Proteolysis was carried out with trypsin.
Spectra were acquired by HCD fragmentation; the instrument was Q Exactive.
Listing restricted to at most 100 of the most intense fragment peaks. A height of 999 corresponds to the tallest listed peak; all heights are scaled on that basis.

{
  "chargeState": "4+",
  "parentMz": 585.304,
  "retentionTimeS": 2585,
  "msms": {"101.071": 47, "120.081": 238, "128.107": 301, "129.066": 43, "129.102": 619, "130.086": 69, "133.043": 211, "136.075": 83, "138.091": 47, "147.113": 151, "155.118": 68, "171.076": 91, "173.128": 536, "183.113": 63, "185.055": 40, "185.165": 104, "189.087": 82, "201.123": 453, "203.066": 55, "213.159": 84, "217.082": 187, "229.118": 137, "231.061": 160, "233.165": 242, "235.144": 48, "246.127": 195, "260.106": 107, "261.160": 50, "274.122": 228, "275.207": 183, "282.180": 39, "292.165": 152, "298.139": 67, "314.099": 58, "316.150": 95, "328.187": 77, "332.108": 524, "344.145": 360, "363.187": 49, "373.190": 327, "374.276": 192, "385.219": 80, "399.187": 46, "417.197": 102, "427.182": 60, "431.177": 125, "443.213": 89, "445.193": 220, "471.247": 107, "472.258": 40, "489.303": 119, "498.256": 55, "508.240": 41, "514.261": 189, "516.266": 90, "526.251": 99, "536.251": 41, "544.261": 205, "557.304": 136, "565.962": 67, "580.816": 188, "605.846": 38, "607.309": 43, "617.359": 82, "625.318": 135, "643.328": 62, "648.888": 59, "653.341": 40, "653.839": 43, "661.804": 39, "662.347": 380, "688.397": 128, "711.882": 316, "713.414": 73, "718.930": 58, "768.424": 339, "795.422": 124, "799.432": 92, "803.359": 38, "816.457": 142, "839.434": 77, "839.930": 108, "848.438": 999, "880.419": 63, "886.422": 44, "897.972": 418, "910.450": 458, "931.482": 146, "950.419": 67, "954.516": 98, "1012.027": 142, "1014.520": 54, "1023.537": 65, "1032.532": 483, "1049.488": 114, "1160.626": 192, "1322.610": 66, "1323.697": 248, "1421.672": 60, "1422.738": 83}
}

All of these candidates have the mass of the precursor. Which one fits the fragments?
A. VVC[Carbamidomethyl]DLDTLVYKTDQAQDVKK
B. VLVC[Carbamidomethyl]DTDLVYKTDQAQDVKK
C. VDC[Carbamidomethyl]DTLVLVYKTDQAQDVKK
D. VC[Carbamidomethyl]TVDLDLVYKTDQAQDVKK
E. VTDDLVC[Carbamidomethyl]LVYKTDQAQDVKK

E fits best. The b and y ions that match come to 18 for A, 20 for B, 18 for C, 19 for D and 27 for E.

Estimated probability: 0.99
Labelled peaks: imm(Q) 101.071; y1-H2O 129.102; y1-NH3 130.086; imm(C(cam)) 133.043; imm(Y) 136.075; y1 147.113; a2 173.128; b2-H2O 183.113; internal-LV-CO 185.165; internal-TD-CO 189.087; b2 201.123; internal-DD-CO 203.066; internal-LV 213.159; internal-TD 217.082; internal-DL 229.118; internal-DD 231.061; internal-C[Carbamidomethyl]L-CO 246.127; internal-VC[Carbamidomethyl] 260.106; internal-C[Carbamidomethyl]L 274.122; y2 275.207; internal-YK 292.165; b3-H2O 298.139; internal-TDD-H2O 314.099; b3 316.150; internal-DLV 328.187; internal-TDD 332.108; internal-DDL 344.145; internal-LVC[Carbamidomethyl] 373.190; y3 374.276; b4 431.177; internal-DDLV 443.213; internal-TDDL 445.193; internal-VC[Carbamidomethyl]LV 472.258; y4 489.303; internal-YKTD 508.240; a5 516.266; b5-H2O 526.251; internal-C[Carbamidomethyl]LVY 536.251; b5 544.261; y14^3 565.962; y10^2 580.816; y5 617.359; b6-H2O 625.318; b6 643.328; y11-H2O^2 653.341; b11^2 653.839; y11^2 662.347; y6 688.397; y12^2 711.882; y13^2 768.424; y7-NH3 799.432; b7 803.359; y7 816.457; y14-H2O^2 839.434; y14-NH3^2 839.930; y14^2 848.438; y15^2 897.972; y8 931.482; y16^2 954.516; y17^2 1012.027; y9-H2O 1014.520; y9 1032.532; y10 1160.626; y11 1323.697